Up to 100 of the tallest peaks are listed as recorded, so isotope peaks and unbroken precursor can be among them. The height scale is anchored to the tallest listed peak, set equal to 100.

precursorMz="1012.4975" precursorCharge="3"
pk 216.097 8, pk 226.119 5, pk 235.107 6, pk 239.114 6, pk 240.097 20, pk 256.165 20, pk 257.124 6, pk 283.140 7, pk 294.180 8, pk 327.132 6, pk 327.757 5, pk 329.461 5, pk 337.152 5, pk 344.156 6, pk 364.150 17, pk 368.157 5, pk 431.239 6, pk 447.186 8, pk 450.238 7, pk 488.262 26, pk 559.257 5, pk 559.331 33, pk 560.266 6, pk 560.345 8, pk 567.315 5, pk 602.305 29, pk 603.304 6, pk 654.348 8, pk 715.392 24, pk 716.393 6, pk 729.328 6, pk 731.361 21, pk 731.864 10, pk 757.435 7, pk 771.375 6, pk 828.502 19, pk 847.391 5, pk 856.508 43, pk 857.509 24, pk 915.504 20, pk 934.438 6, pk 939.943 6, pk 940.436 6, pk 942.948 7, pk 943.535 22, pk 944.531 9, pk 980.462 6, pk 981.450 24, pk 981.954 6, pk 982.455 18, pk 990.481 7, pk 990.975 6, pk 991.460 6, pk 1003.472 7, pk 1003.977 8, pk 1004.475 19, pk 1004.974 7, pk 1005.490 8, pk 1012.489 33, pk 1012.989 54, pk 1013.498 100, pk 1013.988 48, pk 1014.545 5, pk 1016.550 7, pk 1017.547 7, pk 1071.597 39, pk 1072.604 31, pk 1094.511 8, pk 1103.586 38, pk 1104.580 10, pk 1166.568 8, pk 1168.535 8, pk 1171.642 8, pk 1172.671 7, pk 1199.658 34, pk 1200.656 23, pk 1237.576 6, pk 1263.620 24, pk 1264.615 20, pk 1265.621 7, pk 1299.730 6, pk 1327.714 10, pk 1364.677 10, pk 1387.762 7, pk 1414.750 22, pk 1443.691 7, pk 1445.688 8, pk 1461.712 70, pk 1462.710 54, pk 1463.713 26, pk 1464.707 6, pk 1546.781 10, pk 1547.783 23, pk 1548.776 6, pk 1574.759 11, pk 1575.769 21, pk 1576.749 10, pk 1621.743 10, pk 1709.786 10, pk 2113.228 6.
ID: [+43.0058]-VLFRPTVSQQQSC[+57.0215]PTC[+57.0215]STSLLNGHFK
Confidence: very high, 99%
Modifications: carbamylation on the N-terminus, carbamidomethylation on C13 and carbamidomethylation on C16; Formula: C130H207N39O41S2; Mass error: -1.5 ppm; Explained intensity: 54%; Bonds covered: 20 of 25; Taxon: Homo sapiens; Measured neutral mass: 3034.471 Da; Order not fixed by the main ion series: V1-L2, F3-R4, P5-T6, S19-L20, F25-K26
Labelled peaks: y13 at 1461.712; y13 iso1 at 1462.710; b7 at 856.508; b9 at 1071.597; y10 at 1103.586; b10 at 1199.658; b4 at 559.331; b9 iso1 at 1072.604; y5 at 602.305; y13 iso2 at 1463.713; y4 at 488.262; y11 at 1263.620; b7 iso1 at 857.509; y6 at 715.392; b10 iso1 at 1200.656; b12 at 1414.750; b8 at 943.535; y13(2+) at 731.361; b2 at 256.165; y8 at 915.504; y11 iso1 at 1264.615; b13 at 1574.759; y14 at 1621.743; a13 at 1546.781; y12 at 1364.677; b11 at 1327.714; y13(2+) iso1 at 731.864; y10 iso1 at 1104.580; b8 iso1 at 944.531; int SQ at 216.097; y2 at 294.180; y13-H2O at 1443.691; b6 at 757.435; y9 at 1016.550; y11 iso2 at 1265.621; y9 iso1 at 1017.547; y3 at 431.239; y6 iso1 at 716.393; y13 iso3 at 1464.707; int QQ at 257.124; y5 iso1 at 603.304; int SQQ at 344.156

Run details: The sample was prepared from Homo sapiens. The sample: material: lung tissue; clinical group: lung squamous cell carcinoma tumor; method: label-free LC-MS/MS, Q Exactive, basic reversed-phase fractionation; fraction: bRPLC fraction 07. Fragmented by HCD.